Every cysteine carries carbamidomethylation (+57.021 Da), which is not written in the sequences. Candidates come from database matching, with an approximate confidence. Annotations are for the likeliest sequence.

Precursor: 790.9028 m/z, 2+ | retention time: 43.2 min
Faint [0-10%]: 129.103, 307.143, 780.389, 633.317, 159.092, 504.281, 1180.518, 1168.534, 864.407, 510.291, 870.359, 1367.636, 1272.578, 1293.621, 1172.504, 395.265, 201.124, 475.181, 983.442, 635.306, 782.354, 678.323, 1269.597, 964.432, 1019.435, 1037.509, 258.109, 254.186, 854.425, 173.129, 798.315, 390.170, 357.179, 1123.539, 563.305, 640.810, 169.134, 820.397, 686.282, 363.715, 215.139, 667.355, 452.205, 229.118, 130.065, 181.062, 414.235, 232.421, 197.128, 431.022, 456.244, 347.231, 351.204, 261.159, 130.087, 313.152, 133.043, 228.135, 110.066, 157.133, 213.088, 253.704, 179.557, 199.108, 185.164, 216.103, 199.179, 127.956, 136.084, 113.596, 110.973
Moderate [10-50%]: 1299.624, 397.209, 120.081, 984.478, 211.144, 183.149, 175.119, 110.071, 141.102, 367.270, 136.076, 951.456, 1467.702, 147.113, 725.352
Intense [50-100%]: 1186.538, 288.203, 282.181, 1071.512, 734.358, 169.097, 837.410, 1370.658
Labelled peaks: [(175.119, "y(1)"), (288.203, "y(2)"), (504.281, "y(4)"), (633.317, "y(5)"), (780.389, "y(6)"), (837.410, "y(7)"), (984.478, "y(8)"), (1071.512, "y(9)"), (1186.538, "y(10)"), (1299.624, "y(11)"), (1370.658, "y(12)"), (1467.702, "y(13)"), (734.358, "y(13) 2+"), (211.144, "b(2)"), (282.181, "b(3)"), (395.265, "b(4)"), (510.291, "b(5)"), (1168.534, "y(10)-H2O"), (725.352, "y(13)-H2O 2+"), (183.149, "a(2)"), (254.186, "a(3)"), (367.270, "a(4)"), (141.102, "int(PA-CO)"), (169.097, "int(PA)"), (201.124, "int(ID-CO)"), (229.118, "int(ID)"), (397.209, "int(PAID)"), (120.081, "F immonium")]
Candidates:
1) IPAIDSFGFETDLR 99%
Modifications: none
Molecular formula: C72H109N17O23
Monoisotopic mass: 1579.7882 Da
Mass error: +1.8 ppm

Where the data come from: The specimen is from Homo sapiens. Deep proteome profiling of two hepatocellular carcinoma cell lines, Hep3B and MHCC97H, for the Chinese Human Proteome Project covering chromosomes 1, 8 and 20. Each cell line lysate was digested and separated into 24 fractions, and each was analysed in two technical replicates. The sample: run type: fraction series; strain: MHCC97H; material: cells; health: hepatocellular carcinoma; method: Q Exactive, data-dependent LC-MS/MS; fraction: fraction 9. Acquired with HCD fragmentation.